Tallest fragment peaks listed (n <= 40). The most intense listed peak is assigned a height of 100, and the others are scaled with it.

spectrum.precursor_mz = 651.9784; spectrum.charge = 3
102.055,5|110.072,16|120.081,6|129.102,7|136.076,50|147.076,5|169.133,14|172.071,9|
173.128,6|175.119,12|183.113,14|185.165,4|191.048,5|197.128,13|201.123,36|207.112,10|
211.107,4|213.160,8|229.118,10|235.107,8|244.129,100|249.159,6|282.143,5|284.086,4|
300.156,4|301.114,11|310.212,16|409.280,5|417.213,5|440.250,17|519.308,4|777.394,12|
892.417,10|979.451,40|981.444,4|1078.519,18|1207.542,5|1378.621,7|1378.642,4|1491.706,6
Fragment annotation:
- y1+, 175.119
- y4+, 519.308
- y6+, 777.394
- y7+, 892.417
- y8+, 979.451
- y9+, 1078.519
- y12+, 1378.621
- y13+, 1491.706
- b2+, 229.118
- b3+, 300.156
- b2-H2O+, 211.107
- b3-H2O+, 282.143
- a1+, 102.055
- a2+, 201.123
- internal GN, 172.071
- internal AY-CO, 207.112
- internal AY, 235.107
- internal GNE, 301.114
- imm Y, 136.076
Peptide matches:
1) EVAYLGNEVSDEECLKR: firm
PTMs: none
Calculated monoisotopic mass: 1952.9150 Da
Precursor error: -0.8 ppm
Explained intensity: 50%
Bonds covered: 10 of 16
Protein match: N-acylneuraminate cytidylyltransferase (CMAS, Q8NFW8)
Protein's organism: Homo sapiens
Precursor neutral mass: 1952.913 Da

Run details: The sample comes from Homo sapiens. Sample details: strain: MCF7; material: whole cell lysate; extract: affinity pull-down on immobilised UNC0965 (biotinylated UNC0638). Proteins were proteolysed with trypsin. The mass spectrometer used for acquisition was Q Exactive. The peak lists were processed by MaxQuant, which moves fragments of known charge to their 1+ m/z.